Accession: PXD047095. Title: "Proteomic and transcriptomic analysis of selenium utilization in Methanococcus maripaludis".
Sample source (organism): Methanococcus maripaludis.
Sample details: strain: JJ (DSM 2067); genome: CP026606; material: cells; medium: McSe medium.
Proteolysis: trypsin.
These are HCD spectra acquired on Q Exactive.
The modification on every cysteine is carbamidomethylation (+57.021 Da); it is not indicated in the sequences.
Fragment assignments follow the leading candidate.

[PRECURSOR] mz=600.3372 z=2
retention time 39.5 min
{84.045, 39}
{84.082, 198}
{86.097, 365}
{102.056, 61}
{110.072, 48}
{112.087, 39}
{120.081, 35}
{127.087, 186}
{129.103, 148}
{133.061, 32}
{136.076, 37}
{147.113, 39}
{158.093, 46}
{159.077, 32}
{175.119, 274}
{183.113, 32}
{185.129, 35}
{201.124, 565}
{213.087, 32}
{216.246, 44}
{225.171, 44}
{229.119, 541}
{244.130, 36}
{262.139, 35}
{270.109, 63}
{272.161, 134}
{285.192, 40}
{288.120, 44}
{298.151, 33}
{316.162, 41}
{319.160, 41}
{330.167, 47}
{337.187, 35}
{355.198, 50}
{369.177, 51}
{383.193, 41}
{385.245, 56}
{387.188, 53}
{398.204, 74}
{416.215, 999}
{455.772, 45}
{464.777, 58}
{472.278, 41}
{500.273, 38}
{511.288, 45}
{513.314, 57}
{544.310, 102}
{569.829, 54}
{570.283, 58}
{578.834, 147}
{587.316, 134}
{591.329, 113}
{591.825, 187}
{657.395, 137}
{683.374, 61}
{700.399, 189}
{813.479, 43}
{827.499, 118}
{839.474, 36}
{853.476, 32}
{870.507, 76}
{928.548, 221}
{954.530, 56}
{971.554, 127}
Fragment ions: 147.113 -> y1, 262.139 -> y2, 319.160 -> y3, 416.215 -> y4, 587.316 -> y5, 700.399 -> y6, 813.479 -> y7, 870.507 -> y8, 971.554 -> y9, 229.119 -> b2, 330.167 -> b3, 387.188 -> b4, 500.273 -> b5, 129.103 -> y1-18, 244.130 -> y2-18, 398.204 -> y4-18, 570.283 -> y5-17, 683.374 -> y6-17, 853.476 -> y8-17, 954.530 -> y9-17, 369.177 -> b4-18, 201.124 -> a2, 472.278 -> a5, 591.329 -> parent-18^2, 591.825 -> parent-17^2, 159.077 -> internal-TG, 270.109 -> internal-PGD, 272.161 -> internal-TGI, 285.192 -> internal-IK(+43.01), 288.120 -> internal-ETG, 385.245 -> internal-TGII, 84.045 -> Imm-E-18, 84.082 -> Imm-K-17, 86.097 -> Imm-L/I, 102.056 -> Imm-E
Best match: VETGIIK(+43.01)PGDK
Confidence: 0.90
Competing matches: none found
Modifications: carbamylation on K7 | Chemical formula: C52H90N14O18 | Mass error: +3.4 ppm | Cleavages seen: 9 of 10 | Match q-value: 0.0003 | Protein's organism: Methanococcus maripaludis | Measured neutral mass: 1198.660 Da